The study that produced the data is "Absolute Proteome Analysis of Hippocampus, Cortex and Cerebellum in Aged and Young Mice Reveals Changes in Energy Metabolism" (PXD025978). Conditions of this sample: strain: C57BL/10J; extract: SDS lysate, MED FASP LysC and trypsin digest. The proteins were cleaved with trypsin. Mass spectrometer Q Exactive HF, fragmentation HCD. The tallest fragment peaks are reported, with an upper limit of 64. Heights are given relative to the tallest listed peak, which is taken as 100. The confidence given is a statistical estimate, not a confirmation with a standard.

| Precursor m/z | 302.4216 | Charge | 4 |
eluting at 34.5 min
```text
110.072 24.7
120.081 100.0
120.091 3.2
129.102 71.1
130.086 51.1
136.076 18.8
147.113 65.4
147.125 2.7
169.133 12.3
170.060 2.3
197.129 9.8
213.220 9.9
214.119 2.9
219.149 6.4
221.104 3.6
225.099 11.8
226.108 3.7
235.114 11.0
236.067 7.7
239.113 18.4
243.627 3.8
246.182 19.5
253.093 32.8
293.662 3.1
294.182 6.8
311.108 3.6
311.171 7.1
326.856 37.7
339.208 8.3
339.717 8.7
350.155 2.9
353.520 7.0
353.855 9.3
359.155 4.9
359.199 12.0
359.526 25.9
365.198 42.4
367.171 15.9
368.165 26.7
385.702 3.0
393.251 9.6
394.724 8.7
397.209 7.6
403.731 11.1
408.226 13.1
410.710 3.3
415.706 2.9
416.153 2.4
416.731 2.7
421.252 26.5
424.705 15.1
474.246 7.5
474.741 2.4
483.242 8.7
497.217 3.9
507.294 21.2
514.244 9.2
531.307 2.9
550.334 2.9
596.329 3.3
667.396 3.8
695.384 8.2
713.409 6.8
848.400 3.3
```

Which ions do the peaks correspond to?
147.113: y1 +K | 246.182: y2 +V | 339.717: y5(2+) +YRI | 421.252: y6(2+) +Y | 326.856: y7(3+) +H | 365.198: y8(3+) +D | 848.400: b6 | 424.705: b6(2+) | 129.102: y1-18 | 130.086: y1-17 | 110.072: H immonium | 136.076: Y immonium

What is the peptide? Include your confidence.
LDHYYRIVK - 99%

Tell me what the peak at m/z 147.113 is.
The ion y1 accounts for m/z 147.113: the last residue (K), charge 1+.